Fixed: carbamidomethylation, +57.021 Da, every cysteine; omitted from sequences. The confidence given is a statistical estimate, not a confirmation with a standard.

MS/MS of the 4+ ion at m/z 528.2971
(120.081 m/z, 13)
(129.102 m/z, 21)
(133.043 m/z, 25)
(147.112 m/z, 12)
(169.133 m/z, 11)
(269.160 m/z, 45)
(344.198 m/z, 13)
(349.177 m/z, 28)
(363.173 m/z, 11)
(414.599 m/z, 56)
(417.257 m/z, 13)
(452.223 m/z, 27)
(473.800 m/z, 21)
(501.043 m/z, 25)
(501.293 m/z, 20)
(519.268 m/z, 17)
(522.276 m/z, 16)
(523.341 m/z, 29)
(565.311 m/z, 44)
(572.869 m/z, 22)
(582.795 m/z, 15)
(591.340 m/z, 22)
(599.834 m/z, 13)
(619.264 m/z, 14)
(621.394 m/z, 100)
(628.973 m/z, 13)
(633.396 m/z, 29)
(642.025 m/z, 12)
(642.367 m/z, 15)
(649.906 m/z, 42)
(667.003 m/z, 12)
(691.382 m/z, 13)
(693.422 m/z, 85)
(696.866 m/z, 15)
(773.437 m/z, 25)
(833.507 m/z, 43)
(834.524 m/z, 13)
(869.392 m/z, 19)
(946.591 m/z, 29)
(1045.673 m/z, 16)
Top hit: SVHQICSGPVVLSLSTAVKK, probability 0.99
Chemical formula: C92H160N26O28S | Precursor mass error: -1.1 ppm | Precursor neutral mass: 2109.159 Da
Ions assigned:
- y1-H2O, 129.102
- Imm-C(cam), 133.043
- y1, 147.112
- b6++, 363.173
- y12+++, 414.599
- y8++, 417.257
- b4, 452.223
- y9++, 473.800
- b5, 565.311
- y11++, 572.869
- b11++, 582.795
- y12++, 621.394
- y6, 633.396
- y18+++, 642.025
- y13++, 649.906
- y14++, 693.422
- y15++, 773.437
- y8, 833.507
- b8, 869.392
- y9, 946.591

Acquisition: Precursors were fragmented using HCD. The sample consists of synthetic peptides.